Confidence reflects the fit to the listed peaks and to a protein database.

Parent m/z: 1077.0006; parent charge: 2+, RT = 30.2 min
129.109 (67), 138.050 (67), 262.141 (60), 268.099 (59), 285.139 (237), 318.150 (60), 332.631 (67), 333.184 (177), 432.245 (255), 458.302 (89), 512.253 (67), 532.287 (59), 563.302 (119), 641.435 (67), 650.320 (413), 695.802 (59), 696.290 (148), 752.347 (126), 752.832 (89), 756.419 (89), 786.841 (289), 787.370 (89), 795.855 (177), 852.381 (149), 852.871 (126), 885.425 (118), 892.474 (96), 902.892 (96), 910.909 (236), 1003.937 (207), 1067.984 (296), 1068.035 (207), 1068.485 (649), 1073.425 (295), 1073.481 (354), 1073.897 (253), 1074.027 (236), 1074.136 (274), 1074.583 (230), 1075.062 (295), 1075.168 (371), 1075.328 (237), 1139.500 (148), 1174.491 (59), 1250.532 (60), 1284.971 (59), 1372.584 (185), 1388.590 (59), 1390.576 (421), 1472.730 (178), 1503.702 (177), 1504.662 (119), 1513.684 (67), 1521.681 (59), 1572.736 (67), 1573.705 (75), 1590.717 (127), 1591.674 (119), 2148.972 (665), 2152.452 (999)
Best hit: FHTVRDEEC[Carbamidomethyl]SELSMVADK
Confidence in the match: confident
Other candidates: n/a
PTMs: carbamidomethylation on C9; Chemical formula: C89H141N25O33S2; Precursor error: +14.0 ppm; Bond coverage: 11 of 17; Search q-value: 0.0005
Marked peaks: 262.14 = y2; 285.14 = b2; 318.15 = internal SMV; 333.18 = y3; 432.25 = y4; 650.32 = y6; 695.80 = b11^2; 786.84 = b13-H2O^2; 795.86 = b13^2; 885.43 = b7; 910.91 = b15^2; 1003.94 = b17^2; 1067.98 = precursor-H2O^2; 1068.49 = precursor-NH3^2; 1139.50 = y10; 1174.49 = b9; 1250.53 = y11-H2O; 1372.58 = b11-H2O; 1390.58 = b11; 1590.72 = b13

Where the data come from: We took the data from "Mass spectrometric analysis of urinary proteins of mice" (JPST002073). The biological source of the sample is Mus musculus. Experimental condition: material: urine. Digestion was done with trypsin. Which instrument? TripleTOF 5600.